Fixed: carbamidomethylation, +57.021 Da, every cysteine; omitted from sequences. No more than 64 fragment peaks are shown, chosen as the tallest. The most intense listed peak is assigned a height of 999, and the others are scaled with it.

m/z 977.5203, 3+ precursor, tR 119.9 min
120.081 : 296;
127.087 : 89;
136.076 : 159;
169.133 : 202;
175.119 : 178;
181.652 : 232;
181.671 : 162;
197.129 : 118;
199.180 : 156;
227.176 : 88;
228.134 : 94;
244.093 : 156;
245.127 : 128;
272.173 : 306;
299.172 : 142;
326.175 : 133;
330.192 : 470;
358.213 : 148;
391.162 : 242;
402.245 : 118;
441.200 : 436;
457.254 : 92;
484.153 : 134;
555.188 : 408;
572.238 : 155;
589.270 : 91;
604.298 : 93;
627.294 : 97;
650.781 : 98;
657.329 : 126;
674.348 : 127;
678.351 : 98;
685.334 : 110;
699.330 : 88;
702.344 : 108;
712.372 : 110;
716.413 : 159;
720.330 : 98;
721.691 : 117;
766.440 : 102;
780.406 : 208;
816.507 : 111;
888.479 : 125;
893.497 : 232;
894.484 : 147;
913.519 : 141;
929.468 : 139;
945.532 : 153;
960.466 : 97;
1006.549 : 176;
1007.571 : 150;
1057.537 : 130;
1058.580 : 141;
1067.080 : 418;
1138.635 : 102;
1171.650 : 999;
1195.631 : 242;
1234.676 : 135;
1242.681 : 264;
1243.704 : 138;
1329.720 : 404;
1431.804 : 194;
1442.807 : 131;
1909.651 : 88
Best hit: ILPVEDMPFLADGTPVDIILN[Deamidated]THGVPR
Probability correct: 65%
Also possible: none in contention
Precursor neutral mass: 2929.539 Da
Peak labels: 175.119 -> y1; 272.173 -> y2; 894.484 -> y8; 1007.571 -> y9; 1431.804 -> y13; 716.413 -> y13^2; 888.479 -> y17^2; 1067.080 -> y20^2; 227.176 -> b2; 1058.580 -> y20-NH3^2; 780.406 -> b7-H2O; 199.180 -> a2; 244.093 -> internal ADG; 326.175 -> internal PVE; 358.213 -> internal PFL; 441.200 -> internal PVED; 572.238 -> internal PVEDM; 120.081 -> imm(F)

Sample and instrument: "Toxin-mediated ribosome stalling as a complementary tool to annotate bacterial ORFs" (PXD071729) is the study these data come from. Sample: Mycobacterium tuberculosis H37Rv. Proteins were digested with trypsin. Data were collected on Orbitrap Eclipse.